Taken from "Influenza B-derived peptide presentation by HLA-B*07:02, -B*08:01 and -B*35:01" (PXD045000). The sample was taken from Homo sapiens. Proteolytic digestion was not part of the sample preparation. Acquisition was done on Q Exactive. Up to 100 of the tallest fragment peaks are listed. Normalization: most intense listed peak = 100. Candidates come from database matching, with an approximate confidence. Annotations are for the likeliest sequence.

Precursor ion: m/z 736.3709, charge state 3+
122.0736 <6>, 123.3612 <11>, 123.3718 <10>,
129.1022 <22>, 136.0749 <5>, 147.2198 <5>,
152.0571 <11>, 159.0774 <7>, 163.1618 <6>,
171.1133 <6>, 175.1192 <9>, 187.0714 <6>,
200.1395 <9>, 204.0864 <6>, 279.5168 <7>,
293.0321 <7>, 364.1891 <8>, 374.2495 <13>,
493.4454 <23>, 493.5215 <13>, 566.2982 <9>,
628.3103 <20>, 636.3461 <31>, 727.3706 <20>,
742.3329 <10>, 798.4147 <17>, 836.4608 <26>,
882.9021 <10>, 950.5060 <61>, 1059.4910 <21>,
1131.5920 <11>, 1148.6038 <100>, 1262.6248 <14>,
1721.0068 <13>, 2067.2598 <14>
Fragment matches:
y10+	1148.6038
y8+	950.5060
y5+	636.3461
y7+	836.4608
b10+	1059.4910
b6+	628.3103
b7+	727.3706
b8+	798.4147
y3+	374.2495
y10-NH3+	1131.5920
y10-NH3++	566.2982
int AK	200.1395
y1+	175.1192
b7++	364.1891
a2+	159.0774
int VA	171.1133
b2+	187.0714
Sequence: DAAKNQVAM[Oxidation]NPTNTVFDAKR [0.99]
Cleavages seen: 10 of 19
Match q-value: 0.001
Protein's organism: Homo sapiens
Residues the ladder does not order: D1-A2, A3-Q6, M9-N10, P11-T12, T14-V15, F16-D17, A18-K19